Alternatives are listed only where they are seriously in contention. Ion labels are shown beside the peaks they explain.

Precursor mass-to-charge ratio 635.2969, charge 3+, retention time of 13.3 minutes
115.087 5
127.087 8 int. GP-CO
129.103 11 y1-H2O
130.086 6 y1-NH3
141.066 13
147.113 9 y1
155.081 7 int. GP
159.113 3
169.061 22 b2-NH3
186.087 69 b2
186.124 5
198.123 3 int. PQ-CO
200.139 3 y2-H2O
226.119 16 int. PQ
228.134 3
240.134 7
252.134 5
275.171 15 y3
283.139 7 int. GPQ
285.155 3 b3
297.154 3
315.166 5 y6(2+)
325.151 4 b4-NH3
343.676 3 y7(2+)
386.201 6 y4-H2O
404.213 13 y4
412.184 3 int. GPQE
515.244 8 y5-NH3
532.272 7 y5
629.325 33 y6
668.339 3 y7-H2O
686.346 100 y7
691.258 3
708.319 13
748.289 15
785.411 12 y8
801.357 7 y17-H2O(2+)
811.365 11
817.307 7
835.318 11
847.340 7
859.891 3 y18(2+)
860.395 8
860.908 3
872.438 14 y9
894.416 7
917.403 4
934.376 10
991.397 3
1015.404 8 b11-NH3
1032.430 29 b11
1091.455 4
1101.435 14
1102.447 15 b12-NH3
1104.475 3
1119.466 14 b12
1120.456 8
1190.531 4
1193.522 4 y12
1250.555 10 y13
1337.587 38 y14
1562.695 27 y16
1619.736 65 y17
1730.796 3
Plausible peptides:
- ANVGPQSGPSDSVGPQEGAK and a sodium ion in place of a proton (+21.982 Da), position not fixed by the fragments: fairly high
Neutral mass: 1902.869 Da

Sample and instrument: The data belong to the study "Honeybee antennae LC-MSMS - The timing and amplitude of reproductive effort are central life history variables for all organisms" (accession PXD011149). The sample is from Apis mellifera. Protease: trypsin. The mass spectrometer was Q Exactive.